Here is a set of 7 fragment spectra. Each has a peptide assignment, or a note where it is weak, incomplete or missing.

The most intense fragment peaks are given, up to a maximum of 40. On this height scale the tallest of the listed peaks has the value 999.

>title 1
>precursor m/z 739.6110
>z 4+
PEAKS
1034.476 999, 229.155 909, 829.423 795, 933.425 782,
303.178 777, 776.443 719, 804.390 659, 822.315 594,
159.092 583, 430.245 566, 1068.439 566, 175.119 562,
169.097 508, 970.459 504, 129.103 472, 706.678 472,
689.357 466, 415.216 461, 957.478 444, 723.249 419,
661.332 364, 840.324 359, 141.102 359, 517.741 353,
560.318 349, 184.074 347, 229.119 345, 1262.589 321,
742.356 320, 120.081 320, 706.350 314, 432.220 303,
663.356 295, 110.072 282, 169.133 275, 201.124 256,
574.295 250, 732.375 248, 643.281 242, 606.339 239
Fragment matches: {"430.245": "y3", "574.295": "y5", "661.332": "y6", "732.375": "y7", "829.423": "y8", "415.216": "y8++", "957.478": "y10", "606.339": "b7", "663.356": "b8", "776.443": "b9", "129.103": "y1-H2O", "110.072": "immonium H", "159.092": "immonium W"}
Call: AAAAAHIGLPATSTWGTGS[+79.9663]PVGAPASGSPWK at M+1 [40%]; alternatively AAAAAHIGLPATS[+79.9663]TWGTGSPVGAPASGSPWK at M+1 [20%]; alternatively AAAAAHIGLPAT[+79.9663]STWGTGSPVGAPASGSPWK at M+1 [15%]; alternatively AAAAAHIGLPATST[+79.9663]WGTGSPVGAPASGSPWK at M+1 [10%]; alternatively another sequence or form [15%]
Same sequence; the site is what is uncertain.
From protein: GYF domain-containing protein (NCU09657, Q7S266) | Taxon: Neurospora crassa | Precursor neutral mass: 2954.415 Da (M+1 peak)

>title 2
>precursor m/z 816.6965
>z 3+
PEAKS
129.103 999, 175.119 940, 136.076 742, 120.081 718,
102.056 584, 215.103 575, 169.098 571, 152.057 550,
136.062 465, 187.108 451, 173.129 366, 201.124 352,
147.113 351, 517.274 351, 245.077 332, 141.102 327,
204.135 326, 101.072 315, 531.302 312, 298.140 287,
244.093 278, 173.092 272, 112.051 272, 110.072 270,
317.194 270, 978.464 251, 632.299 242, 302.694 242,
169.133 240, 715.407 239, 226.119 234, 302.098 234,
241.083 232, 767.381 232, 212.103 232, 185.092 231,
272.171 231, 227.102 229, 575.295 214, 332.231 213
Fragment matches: {"147.113": "y1", "204.135": "y2", "332.231": "y3", "978.464": "y9", "215.103": "b2", "129.103": "y1-H2O", "187.108": "a2", "101.072": "immonium Q", "102.056": "immonium E", "136.076": "immonium Y"}
Call: VDEGYISQGPNKT[+79.9663]PDTSMDKGK at M+1 [50%]; alternatively another sequence or form [50%]
Precursor neutral mass: 2447.068 Da (M+1 peak)

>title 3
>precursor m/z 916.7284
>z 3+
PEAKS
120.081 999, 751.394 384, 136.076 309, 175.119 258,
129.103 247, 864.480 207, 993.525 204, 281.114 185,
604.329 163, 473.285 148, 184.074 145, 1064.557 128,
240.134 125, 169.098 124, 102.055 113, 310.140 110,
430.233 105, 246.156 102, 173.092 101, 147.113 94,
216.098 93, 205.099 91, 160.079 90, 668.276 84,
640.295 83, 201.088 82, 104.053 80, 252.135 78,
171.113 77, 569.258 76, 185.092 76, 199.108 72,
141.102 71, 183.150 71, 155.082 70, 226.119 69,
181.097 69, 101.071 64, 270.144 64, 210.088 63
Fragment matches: {"175.119": "y1", "246.156": "y2", "473.285": "y4", "604.329": "y5", "751.394": "y6", "864.480": "y7", "993.525": "y8", "1064.557": "y9", "155.082": "AT-H2O internal", "173.092": "AT internal", "201.088": "AE internal", "216.098": "NT internal", "310.140": "PPD internal", "569.258": "PPDSAT internal", "102.055": "immonium E", "104.053": "immonium M", "120.081": "immonium F"}
Call: MT[+79.9663]PPDSATAASDNENTAEIFMNIAR at M+1 [35%]; alternatively MTPPDS[+79.9663]ATAASDNENTAEIFMNIAR at M+1 [15%]; alternatively MTPPDSATAAS[+79.9663]DNENTAEIFMNIAR at M+1 [15%]; alternatively MTPPDSAT[+79.9663]AASDNENTAEIFMNIAR at M+1 [10%]; alternatively another sequence or form [25%]
Same sequence; the site is what is uncertain.
Precursor neutral mass: 2747.163 Da (M+1 peak)

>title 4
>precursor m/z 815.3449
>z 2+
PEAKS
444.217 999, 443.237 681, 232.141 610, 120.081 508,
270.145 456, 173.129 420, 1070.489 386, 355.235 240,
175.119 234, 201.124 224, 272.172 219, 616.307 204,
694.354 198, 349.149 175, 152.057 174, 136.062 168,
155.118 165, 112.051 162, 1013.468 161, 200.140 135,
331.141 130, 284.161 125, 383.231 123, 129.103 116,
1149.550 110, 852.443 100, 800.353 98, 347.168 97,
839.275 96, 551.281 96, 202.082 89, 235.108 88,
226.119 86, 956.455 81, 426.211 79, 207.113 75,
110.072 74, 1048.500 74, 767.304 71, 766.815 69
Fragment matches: {"175.119": "y1", "272.172": "y2", "616.307": "y6", "235.108": "b2", "349.149": "b3", "800.353": "y8-H3PO4", "1013.468": "y11-H3PO4", "1070.489": "y12-H3PO4", "331.141": "b3-H2O", "207.113": "a2", "270.145": "ATP internal", "120.081": "immonium F"}
Call: FSNLGGGVS[+79.9663]DGDATPR [90%]
PTMs: phosphorylation on S9 | Monoisotopic mass: 1628.6832 Da | Precursor neutral mass: 1628.675 Da

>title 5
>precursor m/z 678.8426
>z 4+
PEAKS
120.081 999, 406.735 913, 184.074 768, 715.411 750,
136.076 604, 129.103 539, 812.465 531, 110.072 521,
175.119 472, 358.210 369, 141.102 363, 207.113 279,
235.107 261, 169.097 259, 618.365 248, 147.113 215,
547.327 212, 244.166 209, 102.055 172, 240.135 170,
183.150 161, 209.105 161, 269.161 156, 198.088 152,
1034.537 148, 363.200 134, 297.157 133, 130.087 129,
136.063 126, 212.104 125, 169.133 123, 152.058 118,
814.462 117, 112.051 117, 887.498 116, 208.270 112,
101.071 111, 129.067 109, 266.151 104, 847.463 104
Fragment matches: {"175.119": "y1", "363.200": "y3", "547.327": "y5", "618.365": "y6", "715.411": "y7", "358.210": "y7++", "812.465": "y8", "406.735": "y8++", "129.067": "b2", "198.088": "b3-H3PO4", "297.157": "b4-H3PO4", "101.071": "a2", "141.102": "PA-CO internal", "169.097": "PA internal", "240.135": "PAA internal", "266.151": "PPA internal", "102.055": "immonium E", "110.072": "immonium H"}
Call: AGS[+79.9663]VENLAALLHM[+15.9949]HSTAVPPAALTSR at M+2 [50%]; alternatively AGSVENLAALLHM[+15.9949]HS[+79.9663]TAVPPAALTSR at M+2 [20%]; alternatively AGSVENLAALLHM[+15.9949]HST[+79.9663]AVPPAALTSR at M+2 [20%]
Same sequence; the site is what is uncertain.
From protein: CreD protein (NCU03887, Q7RZE0) | Taxon: Neurospora crassa | Precursor neutral mass: 2711.341 Da (M+2 peak)

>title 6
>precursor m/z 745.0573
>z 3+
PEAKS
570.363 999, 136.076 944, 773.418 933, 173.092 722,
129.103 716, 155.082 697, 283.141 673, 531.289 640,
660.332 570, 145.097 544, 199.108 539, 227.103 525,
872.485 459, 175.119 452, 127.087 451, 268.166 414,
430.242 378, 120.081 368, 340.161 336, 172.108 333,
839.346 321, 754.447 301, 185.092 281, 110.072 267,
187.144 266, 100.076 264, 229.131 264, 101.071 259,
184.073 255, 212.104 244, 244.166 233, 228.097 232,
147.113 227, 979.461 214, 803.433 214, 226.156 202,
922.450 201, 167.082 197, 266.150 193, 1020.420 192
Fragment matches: {"147.113": "y1", "570.363": "y5", "803.433": "y15++", "173.092": "b2", "129.103": "y1-H2O", "754.447": "y15-H3PO4++", "155.082": "b2-H2O", "268.166": "b3-H2O", "979.461": "b10-H2O", "145.097": "a2"}
Call: ATLDPEPSVSSVAKVT[+79.9663]PPKTK at M+1 [40%]; alternatively ATLDPEPSVS[+79.9663]SVAKVTPPKTK at M+1 [5%]; alternatively ATLDPEPSVSS[+79.9663]VAKVTPPKTK at M+1 [5%]; alternatively another sequence or form [50%]
Same sequence; the site is what is uncertain.
Precursor neutral mass: 2232.150 Da (M+1 peak)

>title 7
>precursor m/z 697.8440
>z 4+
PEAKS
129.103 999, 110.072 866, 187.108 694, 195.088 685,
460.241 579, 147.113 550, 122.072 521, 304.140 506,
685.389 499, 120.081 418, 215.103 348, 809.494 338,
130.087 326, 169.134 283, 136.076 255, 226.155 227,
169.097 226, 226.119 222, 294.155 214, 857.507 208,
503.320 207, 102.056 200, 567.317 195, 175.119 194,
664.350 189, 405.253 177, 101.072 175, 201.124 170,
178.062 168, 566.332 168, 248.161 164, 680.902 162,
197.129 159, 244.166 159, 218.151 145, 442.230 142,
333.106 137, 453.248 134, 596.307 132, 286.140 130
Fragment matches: {"147.113": "y1", "460.241": "y4", "685.389": "y6", "129.103": "y1-H2O", "130.087": "y1-NH3", "442.230": "y4-H2O", "304.140": "b3-H3PO4", "596.307": "b12-H3PO4++", "286.140": "PTS internal", "101.072": "immonium Q", "102.056": "immonium E", "110.072": "immonium H"}
Call: S[+79.9663]PHLAAQNGHPVPTSSAEQLPKPSEK at M+1 [60%]; alternatively another sequence or form [40%]
Precursor neutral mass: 2787.347 Da (M+1 peak)

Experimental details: The sample under study is from Neurospora crassa. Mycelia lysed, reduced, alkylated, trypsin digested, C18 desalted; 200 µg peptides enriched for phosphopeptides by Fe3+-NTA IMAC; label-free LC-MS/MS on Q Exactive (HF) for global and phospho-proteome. Protein digestion was performed with trypsin.